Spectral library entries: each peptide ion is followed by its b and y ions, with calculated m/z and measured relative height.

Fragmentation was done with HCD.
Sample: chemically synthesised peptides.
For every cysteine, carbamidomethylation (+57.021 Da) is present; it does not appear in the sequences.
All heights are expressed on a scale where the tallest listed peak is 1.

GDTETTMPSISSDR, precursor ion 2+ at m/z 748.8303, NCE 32
173.056 -- 0.02 <b2+>, 175.119 -- 0.12 <y1+>, 274.103 -- 0.08 <b3+>, 377.178 -- 0.02 <y3+>, 381.193 -- 0.03 <y7++>, 403.146 -- 0.02 <b4+>, 464.210 -- 0.15 <y4+>, 577.294 -- 0.03 <y5+>, 605.241 -- 0.02 <b6+>, 664.326 -- 0.05 <y6+>,
736.282 -- 0.02 <b7+>, 761.379 -- 1.00 <y7+>, 892.419 -- 0.24 <y8+>, 993.467 -- 0.28 <y9+>, 1094.515 -- 0.22 <y10+>, 1223.557 -- 0.02 <y11+>

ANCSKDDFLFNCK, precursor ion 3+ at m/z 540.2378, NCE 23
186.087 -- 0.16 <b2+>, 284.631 -- 0.12 <y4++>, 307.143 -- 0.05 <y2+>, 341.173 -- 0.14 <y5++>, 346.118 -- 0.06 <b3+>, 396.153 -- 0.05 <b7++>, 414.707 -- 0.03 <y6++>, 421.186 -- 0.20 <y3+>, 469.687 -- 0.10 <b8++>, 526.229 -- 0.09 <b9++>,
568.255 -- 1.00 <y4+>, 593.782 -- 0.02 <y9++>, 637.298 -- 0.22 <y10++>, 681.339 -- 0.28 <y5+>, 717.313 -- 0.70 <y11++>, 774.334 -- 0.10 <y12++>, 791.299 -- 0.11 <b7+>, 828.407 -- 0.04 <y6+>, 938.367 -- 0.36 <b8+>, 1051.451 -- 0.06 <b9+>,
1058.461 -- 0.01 <y8+>

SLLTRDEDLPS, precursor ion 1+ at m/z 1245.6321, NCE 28
314.207 -- 0.01 <b3+>, 571.356 -- 0.04 <b5+>, 686.383 -- 0.07 <b6+>, 815.426 -- 0.07 <b7+>, 930.453 -- 1.00 <b8+>, 1043.537 -- 0.18 <b9+>, 1140.589 -- 0.03 <b10+>, 1158.600 -- 0.05 <y10+>

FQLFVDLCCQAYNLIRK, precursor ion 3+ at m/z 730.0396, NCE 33
147.113 -- 0.09 <y1+>, 276.134 -- 1.00 <b2+>, 303.214 -- 0.17 <y2+>, 389.218 -- 0.26 <b3+>, 416.298 -- 0.09 <y3+>, 529.382 -- 0.09 <y4+>, 583.311 -- 0.09 <y9++>, 643.425 -- 0.22 <y5+>, 663.326 -- 0.13 <y10++>, 719.868 -- 0.22 <y11++>,
777.382 -- 0.26 <y12++>, 806.488 -- 0.22 <y6+>, 826.916 -- 0.30 <y13++>, 877.525 -- 0.22 <y7+>, 900.450 -- 0.30 <y14++>, 956.992 -- 0.35 <y15++>, 1005.584 -- 0.17 <y8+>, 1165.615 -- 0.26 <y9+>, 1325.645 -- 0.26 <y10+>, 1553.756 -- 0.09 <y12+>

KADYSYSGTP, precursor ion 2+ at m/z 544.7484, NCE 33
116.071 -- 1.00 <y1+>, 200.139 -- 0.02 <b2+>, 217.118 -- 0.05 <y2+>, 315.166 -- 0.04 <b3+>, 478.230 -- 0.05 <b4+>, 565.262 -- 0.07 <b5+>, 728.325 -- 0.08 <b6+>, 774.330 -- 0.01 <y7+>, 815.357 -- 0.06 <b7+>, 872.378 -- 0.14 <b8+>,
973.426 -- 0.14 <b9+>

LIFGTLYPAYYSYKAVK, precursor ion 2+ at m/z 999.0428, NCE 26
147.113 -- 0.03 <y1+>, 227.175 -- 0.12 <b2+>, 246.181 -- 0.02 <y2+>, 317.218 -- 0.04 <y3+>, 374.244 -- 0.02 <b3+>, 431.265 -- 0.02 <b4+>, 445.313 -- 0.02 <y4+>, 532.313 -- 0.12 <b5+>, 595.316 -- 0.02 <y10++>, 608.377 -- 0.01 <y5+>,
645.397 -- 0.16 <b6+>, 676.848 -- 0.04 <y11++>, 733.390 -- 0.02 <y12++>, 783.914 -- 0.03 <y13++>, 808.460 -- 0.16 <b7+>, 812.424 -- 0.08 <y14++>, 858.472 -- 0.05 <y7+>, 876.456 -- 0.02 <b15++>, 885.959 -- 0.36 <y15++>, 925.990 -- 0.01 <b16++>,
942.501 -- 0.03 <y16++>, 1021.535 -- 0.03 <y8+>, 1092.572 -- 0.03 <y9+>, 1189.625 -- 1.00 <y10+>, 1352.688 -- 0.37 <y11+>, 1465.773 -- 0.08 <y12+>, 1566.820 -- 0.02 <y13+>, 1623.842 -- 0.03 <y14+>, 1770.910 -- 0.02 <y15+>

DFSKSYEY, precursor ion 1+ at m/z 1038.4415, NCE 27
263.103 -- 0.29 <b2+>, 311.124 -- 0.03 <y2+>, 350.135 -- 0.29 <b3+>, 474.187 -- 0.03 <y3+>, 478.230 -- 0.44 <b4+>, 561.219 -- 0.03 <y4+>, 565.262 -- 0.97 <b5+>, 689.314 -- 0.52 <y5+>, 728.325 -- 0.62 <b6+>, 776.346 -- 0.47 <y6+>,
857.368 -- 1.00 <b7+>, 923.415 -- 0.20 <y7+>

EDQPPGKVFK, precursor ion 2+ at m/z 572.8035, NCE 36
147.113 -- 0.14 <y1+>, 245.077 -- 0.05 <b2+>, 294.181 -- 0.12 <y2+>, 338.213 -- 0.06 <y6++>, 373.135 -- 0.09 <b3+>, 386.739 -- 0.20 <y7++>, 393.250 -- 0.07 <y3+>, 521.345 -- 0.03 <y4+>, 578.366 -- 0.09 <y5+>, 675.419 -- 0.56 <y6+>,
772.472 -- 1.00 <y7+>

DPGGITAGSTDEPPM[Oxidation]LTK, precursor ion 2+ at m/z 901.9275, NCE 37
147.113 -- 0.07 <y1+>, 213.087 -- 0.18 <b2+>, 248.160 -- 0.08 <y2+>, 270.108 -- 0.23 <b3+>, 327.130 -- 1.00 <b4+>, 361.245 -- 0.08 <y3+>, 440.214 -- 0.27 <b5+>, 508.280 -- 0.04 <y4+>, 541.262 -- 0.10 <b6+>, 605.333 -- 0.13 <y5+>,
612.299 -- 0.07 <b7+>, 669.320 -- 0.05 <b8+>, 702.385 -- 0.76 <y6+>, 756.352 -- 0.02 <b9+>, 831.428 -- 0.08 <y7+>, 946.455 -- 0.04 <y8+>, 1047.503 -- 0.02 <y9+>, 1101.469 -- 0.02 <b12+>, 1134.535 -- 0.02 <y10+>, 1191.556 -- 0.08 <y11+>,
1262.593 -- 0.04 <y12+>, 1363.641 -- 0.05 <y13+>

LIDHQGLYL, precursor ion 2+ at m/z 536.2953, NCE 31
132.102 -- 0.40 <y1+>, 227.175 -- 0.04 <b2+>, 295.165 -- 0.43 <y2+>, 332.674 -- 0.04 <b6++>, 408.249 -- 0.03 <y3+>, 479.261 -- 0.09 <b4+>, 607.320 -- 0.18 <b5+>, 664.341 -- 0.72 <b6+>, 777.425 -- 1.00 <b7+>, 845.415 -- 0.12 <y7+>,
940.489 -- 0.26 <b8+>, 958.499 -- 0.06 <y8+>

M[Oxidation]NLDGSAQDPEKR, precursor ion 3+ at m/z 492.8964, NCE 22
262.086 -- 0.28 <b2+>, 265.158 -- 0.10 <y4++>, 303.214 -- 0.07 <y2+>, 375.170 -- 0.17 <b3+>, 422.220 -- 0.10 <y7++>, 465.736 -- 0.07 <y8++>, 490.197 -- 0.03 <b4+>, 494.246 -- 0.52 <y9++>, 529.309 -- 0.10 <y4+>, 551.760 -- 1.00 <y10++>,
608.302 -- 0.72 <y11++>, 644.336 -- 0.03 <y5+>, 665.323 -- 0.21 <y12++>